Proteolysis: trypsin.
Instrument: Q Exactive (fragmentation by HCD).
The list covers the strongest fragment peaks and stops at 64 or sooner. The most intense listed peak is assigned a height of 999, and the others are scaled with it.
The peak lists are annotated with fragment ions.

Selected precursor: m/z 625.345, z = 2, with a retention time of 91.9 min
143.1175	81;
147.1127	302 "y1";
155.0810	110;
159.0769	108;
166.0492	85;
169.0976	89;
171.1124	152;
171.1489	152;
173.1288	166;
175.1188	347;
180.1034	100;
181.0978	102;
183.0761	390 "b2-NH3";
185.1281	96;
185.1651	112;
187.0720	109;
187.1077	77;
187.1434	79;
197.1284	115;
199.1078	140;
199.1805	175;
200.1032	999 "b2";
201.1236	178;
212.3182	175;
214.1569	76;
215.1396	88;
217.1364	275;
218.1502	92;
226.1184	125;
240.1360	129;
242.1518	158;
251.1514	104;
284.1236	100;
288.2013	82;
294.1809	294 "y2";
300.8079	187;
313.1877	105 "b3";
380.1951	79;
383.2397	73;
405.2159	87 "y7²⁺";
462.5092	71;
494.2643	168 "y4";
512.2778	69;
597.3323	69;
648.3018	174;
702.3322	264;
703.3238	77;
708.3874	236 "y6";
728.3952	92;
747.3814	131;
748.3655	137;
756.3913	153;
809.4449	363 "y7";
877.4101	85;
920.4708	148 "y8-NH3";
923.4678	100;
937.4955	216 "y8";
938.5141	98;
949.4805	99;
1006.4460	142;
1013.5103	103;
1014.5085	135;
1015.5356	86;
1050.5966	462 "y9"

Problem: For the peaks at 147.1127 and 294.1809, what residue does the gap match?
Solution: Taking the difference yields 147.0682, in agreement with phenylalanine (F), residue mass 147.0684.

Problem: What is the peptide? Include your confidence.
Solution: AQLQTTLAEFK
Estimated probability: 99%